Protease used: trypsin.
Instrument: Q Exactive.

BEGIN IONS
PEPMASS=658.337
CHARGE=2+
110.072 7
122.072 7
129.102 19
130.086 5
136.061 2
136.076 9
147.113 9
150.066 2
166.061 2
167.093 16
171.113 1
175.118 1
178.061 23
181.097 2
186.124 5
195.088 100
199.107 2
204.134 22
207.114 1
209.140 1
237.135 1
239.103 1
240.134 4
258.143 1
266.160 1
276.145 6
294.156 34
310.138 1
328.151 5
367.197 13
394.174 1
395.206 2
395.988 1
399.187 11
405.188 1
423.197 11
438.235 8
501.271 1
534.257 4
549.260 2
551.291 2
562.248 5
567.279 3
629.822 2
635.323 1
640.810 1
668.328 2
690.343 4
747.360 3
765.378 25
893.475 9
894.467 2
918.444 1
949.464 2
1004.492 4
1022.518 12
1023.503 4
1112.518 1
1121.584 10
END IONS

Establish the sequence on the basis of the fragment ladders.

A neutral mass of 1314.659 Da follows from the precursor at m/z 658.337 with charge 2+.

y series, reading in from the C-terminus, initial value water plus a proton (19.018):
y1 147.113: +128.095 = K
y2 204.134: +57.021 = G
y3 367.197: +163.063 = Y
y4 438.235: +71.038 = A
y5 567.279: +129.044 = E
y6 668.328: +101.049 = T
y7 765.378: +97.050 = P
y8 893.475: +128.097 = K
y9 1022.518: +129.043 = E
y10 1121.584: +99.066 = V
Step from the last y ion to MH+: 194.08 = a gap that may be G + H (this step gives no order)

b series, read from the N-terminus, beginning at a proton (1.007):
b2 195.088: +194.081 = a gap that may be G + H (this step gives no order)
b3 294.156: +99.068 = V
b4 423.197: +129.041 = E
b5 551.291: +128.094 = K
b ion 949.464: +398.173 = residues not identified by this step
From the last b ion to the whole peptide (MH+ - H2O): 348.19 = residues not identified by this step

These singly charged ions give only part of the sequence: [194.081 Da]VEKPTEAYGK.

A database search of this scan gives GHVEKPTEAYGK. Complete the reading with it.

194.081 = GH (calculated 194.080)
Whole peptide: calculated 1314.657 Da, measured 1314.659.

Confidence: 0.99
Ions assigned: imm(H) 110.072 | y1-H2O 129.102 | y1-NH3 130.086 | imm(Y) 136.076 | y1 147.113 | a2 167.093 | internal-PT-CO 171.113 | internal-PT-H2O 181.097 | y2-H2O 186.124 | b2 195.088 | internal-PT 199.107 | y2 204.134 | internal-HV-CO 209.140 | internal-HV 237.135 | internal-EK-H2O 240.134 | internal-EK 258.143 | a3 266.160 | b3-H2O 276.145 | b3 294.156 | internal-PTE-H2O 310.138 | internal-PTE 328.151 | y3 367.197 | a4 395.206 | internal-PTEA 399.187 | b4-H2O 405.188 | b4 423.197 | y4 438.235 | y5-H2O 549.260 | b5 551.291 | internal-PTEAY 562.248 | y5 567.279 | y11(2+) 629.822 | y6 668.328 | y7-H2O 747.360 | y7 765.378 | y8 893.475 | b9 949.464 | y9-H2O 1004.492 | y9 1022.518 | y10 1121.584